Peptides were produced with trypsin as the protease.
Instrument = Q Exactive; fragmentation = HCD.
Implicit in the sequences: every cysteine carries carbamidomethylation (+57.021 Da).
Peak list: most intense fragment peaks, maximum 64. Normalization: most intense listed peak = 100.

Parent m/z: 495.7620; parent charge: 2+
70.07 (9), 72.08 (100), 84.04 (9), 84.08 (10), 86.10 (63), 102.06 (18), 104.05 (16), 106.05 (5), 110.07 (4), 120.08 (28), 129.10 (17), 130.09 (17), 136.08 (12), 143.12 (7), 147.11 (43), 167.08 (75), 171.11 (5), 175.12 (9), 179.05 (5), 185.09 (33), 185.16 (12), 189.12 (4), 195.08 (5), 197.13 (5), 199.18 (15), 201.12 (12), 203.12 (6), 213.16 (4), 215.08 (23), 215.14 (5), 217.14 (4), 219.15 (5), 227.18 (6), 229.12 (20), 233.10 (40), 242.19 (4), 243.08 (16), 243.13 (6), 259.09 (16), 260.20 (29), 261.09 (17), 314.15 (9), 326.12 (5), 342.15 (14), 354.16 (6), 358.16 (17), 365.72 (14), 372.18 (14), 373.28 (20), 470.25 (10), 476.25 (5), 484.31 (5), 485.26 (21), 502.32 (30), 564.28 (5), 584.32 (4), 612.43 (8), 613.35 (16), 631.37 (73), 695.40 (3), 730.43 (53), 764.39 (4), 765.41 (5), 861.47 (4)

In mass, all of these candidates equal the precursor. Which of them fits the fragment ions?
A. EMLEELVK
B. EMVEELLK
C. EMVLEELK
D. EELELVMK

B, namely EMVEELLK. For the b and y ions, the match counts are 5 for A, 9 for B, 7 for C and 4 for D.

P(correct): 99%
Matched peaks: 72.08 [imm. V], 631.37 [y5+], 86.10 [imm. L/I], 730.43 [y6+], 147.11 [y1+], 233.10 [a2+], 502.32 [y4+], 260.20 [y2+], 485.26 [internal-EELL], 373.28 [y3+], 229.12 [internal-VE], 102.06 [a1+], 130.09 [y1-NH3+], 358.16 [internal-VEE], 129.10 [y1-H2O+], 261.09 [b2+], 243.08 [b2-H2O+], 104.05 [imm. M], 259.09 [internal-EE], 199.18 [internal-LL-CO], 365.72 [y6++], 342.15 [b3-H2O+], 372.18 [internal-EEL], 201.12 [internal-VE-CO], 84.08 [imm. K-NH3], 84.04 [imm. E-H2O], 227.18 [internal-LL], 243.13 [internal-EL], 354.16 [internal-EEL-H2O], 215.14 [internal-EL-CO], 484.31 [y4-H2O+], 242.19 [y2-H2O+], 861.47 [y7+]